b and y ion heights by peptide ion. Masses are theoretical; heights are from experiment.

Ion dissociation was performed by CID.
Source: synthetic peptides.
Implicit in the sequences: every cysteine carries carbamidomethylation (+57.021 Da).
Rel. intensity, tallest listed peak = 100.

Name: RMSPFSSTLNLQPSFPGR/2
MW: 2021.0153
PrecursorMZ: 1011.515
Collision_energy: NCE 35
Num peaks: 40
288.149 2 b2
329.193 20 y3
375.181 26 b3
472.234 3 b4
476.262 24 y4
504.253 10 b9 2+
508.270 4 y9 2+
561.274 6 b10 2+
563.294 7 y5
615.336 7 y11 2+
617.816 20 b11 2+
619.302 15 b5
660.346 87 y6
702.367 16 y13 2+
706.334 14 b6
788.405 17 y7
793.366 16 b7
824.428 30 y15 2+
847.422 14 b15 2+
894.414 44 b8
895.948 36 b16 2+
901.489 40 y8
924.459 12 b17 2+
933.464 8 y17 2+
1015.532 6 y9
1121.541 29 b10
1128.616 30 y10
1229.664 17 y11
1234.625 29 b11
1316.696 21 y12
1362.683 100 b12
1403.728 18 y13
1459.736 4 b13
1546.768 21 b14
1550.796 1 y14
1647.849 24 y15
1693.837 37 b15
1734.881 12 y16
1847.911 15 b17
1865.921 15 y17

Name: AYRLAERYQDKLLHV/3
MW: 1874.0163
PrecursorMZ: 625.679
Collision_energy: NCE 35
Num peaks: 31
235.108 1 b2
255.145 12 y2
288.169 1 b5 2+
305.208 1 y5 2+
368.229 3 y3
391.209 4 b3
430.741 6 b7 2+
481.313 4 y4
504.293 2 b4
508.282 14 y8 2+
512.272 5 b8 2+
575.330 13 b5
576.301 9 b9 2+
609.408 20 y5
633.815 25 b10 2+
697.862 4 b11 2+
704.373 6 b6
724.435 2 y6
742.915 4 y12 2+
754.404 15 b12 2+
810.946 100 b13 2+
820.965 1 y13 2+
852.494 1 y7
860.474 4 b7
879.476 7 b14 2+
902.497 1 y14 2+
1015.557 1 y8
1023.537 1 b8
1151.596 1 b9
1171.658 1 y9
1266.623 1 b10

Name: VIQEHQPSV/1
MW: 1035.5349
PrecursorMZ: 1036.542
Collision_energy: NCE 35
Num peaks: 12
302.171 1 y3
341.218 1 b3
430.230 1 y4
470.261 1 b4
567.289 3 y5
607.320 13 b5
696.331 1 y6
735.378 100 b6
824.390 2 y7
832.431 2 b7
919.463 3 b8
937.474 1 y8

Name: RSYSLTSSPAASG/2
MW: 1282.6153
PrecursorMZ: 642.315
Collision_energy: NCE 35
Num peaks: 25
234.108 2 y3
244.140 1 b2
305.146 1 y4
398.203 1 b7 2+
402.198 39 y5
407.204 2 b3
441.719 1 b8 2+
489.230 13 y6
490.246 5 b9 2+
494.236 3 b4
525.764 22 b10 2+
561.283 65 b11 2+
576.262 9 y7
604.799 100 b12 2+
607.320 20 b5
677.310 11 y8
708.367 20 b6
790.394 2 y9
795.400 19 b7
877.426 2 y10
882.432 67 b8
979.484 1 b9
1040.490 1 y11
1050.521 14 b10
1121.559 22 b11

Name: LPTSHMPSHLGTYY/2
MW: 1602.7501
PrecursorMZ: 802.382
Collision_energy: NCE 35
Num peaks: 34
312.192 2 b3
345.145 12 y2
382.692 1 b7 2+
399.224 2 b4
420.698 1 y7 2+
426.208 1 b8 2+
446.192 2 y3
469.224 2 y8 2+
494.737 14 b9 2+
503.214 4 y4
534.745 1 y9 2+
536.283 18 b5
551.279 20 b10 2+
579.790 10 b11 2+
603.274 9 y10 2+
616.298 17 y5
630.314 32 b12 2+
646.790 19 y11 2+
667.323 74 b6
753.357 14 y6
764.376 4 b7
840.389 4 y7
851.408 6 b8
937.441 100 y8
988.467 41 b9
1068.482 40 y9
1101.551 45 b10
1158.572 11 b11
1205.541 15 y10
1259.620 5 b12
1292.573 11 y11
1393.620 10 y12
1422.683 1 b13
1490.673 1 y13

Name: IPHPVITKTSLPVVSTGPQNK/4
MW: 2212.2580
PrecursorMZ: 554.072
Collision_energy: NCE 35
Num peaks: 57
174.605 1 b3 2+
195.111 1 y3 2+
211.144 2 b2
223.132 1 b4 2+
243.637 4 y4 2+
261.156 4 y2
272.148 4 y5 2+
272.666 4 b5 2+
296.188 1 b8 3+
322.672 10 y6 2+
329.208 1 b6 2+
348.203 7 b3
358.882 2 b10 3+
366.188 23 y7 2+
379.732 1 b7 2+
389.214 2 y3
396.576 2 b11 3+
415.722 21 y8 2+
428.927 25 b12 3+
445.256 1 b4
461.950 13 b13 3+
465.256 2 y9 2+
486.267 55 y4
494.303 4 b9 2+
494.973 68 b14 3+
513.783 5 y10 2+
519.626 6 y15 3+
523.984 41 b15 3+
543.289 55 y5
544.324 17 b5
576.673 4 b17 3+
594.361 11 b11 2+
609.024 1 b18 3+
613.841 4 y12 2+
642.887 5 b12 2+
644.336 17 y6
651.710 9 b19 3+
664.364 2 y13 2+
668.381 5 y19 3+
692.422 100 b13 2+
700.732 5 y20 3+
728.412 1 y14 2+
731.368 36 y7
741.956 60 b14 2+
758.456 2 b7
785.472 6 b15 2+
830.437 7 y8
835.996 3 b16 2+
864.506 3 b17 2+
885.012 1 y17 2+
886.551 1 b8
913.033 1 b18 2+
929.505 1 y9
933.538 1 y18 2+
977.062 1 b19 2+
987.599 1 b9
1050.594 1 y20 2+

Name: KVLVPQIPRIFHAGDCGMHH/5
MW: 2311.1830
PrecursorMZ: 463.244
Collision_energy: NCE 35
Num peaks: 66
142.064 1 y3 3+
147.071 1 y2 2+
156.077 13 y1
161.071 1 y4 3+
171.131 1 b3 2+
214.414 4 y5 3+
228.171 3 b2
241.102 2 y4 2+
252.757 1 y6 3+
269.192 5 b5 2+
293.136 5 y2
295.443 1 y8 3+
321.118 31 y5 2+
333.221 4 b6 2+
341.129 13 y9 3+
341.255 13 b3
378.631 2 y6 2+
382.257 2 b10 3+
389.763 4 b7 2+
390.152 4 y10 3+
407.142 10 y7 2+
424.176 10 y3
431.280 4 b11 3+
438.289 5 b8 2+
440.323 18 b4
442.661 34 y8 2+
476.966 14 b12 3+
481.198 14 y4
500.645 6 b13 3+
511.190 8 y9 2+
512.231 83 y13 3+
516.340 2 b9 2+
519.652 3 b14 3+
537.376 5 b5
549.926 30 y14 3+
557.995 27 b15 3+
572.882 5 b10 2+
584.724 5 y10 2+
592.612 9 y15 3+
611.338 6 b16 3+
624.963 100 y16 3+
630.345 16 b17 3+
641.228 6 y5
641.266 6 y11 2+
646.416 16 b11 2+
657.986 33 y17 3+
665.434 14 b6
674.026 2 b18 3+
695.680 9 y18 3+
714.946 3 b12 2+
719.317 1 y12 2+
728.703 1 y19 3+
750.464 1 b13 2+
756.255 3 y6
767.843 7 y13 2+
778.519 1 b7
813.277 4 y7
824.385 3 y14 2+
836.488 1 b15 2+
875.571 1 b8
884.314 3 y8
916.504 1 b16 2+
936.941 3 y16 2+
1010.535 1 b18 2+
1021.373 1 y9
1168.441 1 y10

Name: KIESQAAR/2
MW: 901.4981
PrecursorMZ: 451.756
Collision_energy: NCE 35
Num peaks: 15
175.119 10 y1
223.130 2 y4 2+
242.186 9 b2
246.156 4 y2
266.646 3 y5 2+
317.193 4 y3
331.167 3 y6 2+
371.229 11 b3
387.709 11 y7 2+
458.261 4 b4
532.284 31 y5
657.357 2 b6
661.326 100 y6
728.394 7 b7
774.410 81 y7

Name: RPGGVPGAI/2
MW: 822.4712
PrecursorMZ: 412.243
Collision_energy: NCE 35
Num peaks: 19
132.102 12 y1
203.139 3 y2
234.140 1 b5 2+
254.161 3 b2
260.160 1 y3
282.666 1 b6 2+
311.177 2 b7 2+
311.183 2 b3
346.696 75 b8 2+
357.213 97 y4
368.204 1 b4
456.282 1 y5
467.272 100 b5
513.303 1 y6
564.325 1 b6
570.325 1 y7
621.347 6 b7
667.377 1 y8
692.384 66 b8

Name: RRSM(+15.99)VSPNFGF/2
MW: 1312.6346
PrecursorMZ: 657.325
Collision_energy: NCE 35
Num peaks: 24
223.108 7 y2
313.210 18 b2
367.192 3 b6 2+
370.176 13 y3
400.242 5 b3
415.719 4 b7 2+
472.740 27 b8 2+
484.219 8 y4
546.274 22 b9 2+
547.277 13 b4
574.785 100 b10 2+
579.274 6 y10 2+
581.272 92 y5
646.345 9 b5
668.304 30 y6
733.377 5 b6
767.372 4 y7
830.430 1 b7
914.408 3 y8
944.473 1 b8
1001.440 6 y9
1091.542 1 b9
1148.563 3 b10
1157.541 4 y10

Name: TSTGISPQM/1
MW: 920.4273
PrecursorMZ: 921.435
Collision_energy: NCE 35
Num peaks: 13
278.117 3 y2
290.135 1 b3
347.156 1 b4
375.170 100 y3
460.240 2 b5
462.202 63 y4
547.272 10 b6
575.286 2 y5
632.307 9 y6
644.325 3 b7
733.355 41 y7
772.384 19 b8
820.387 1 y8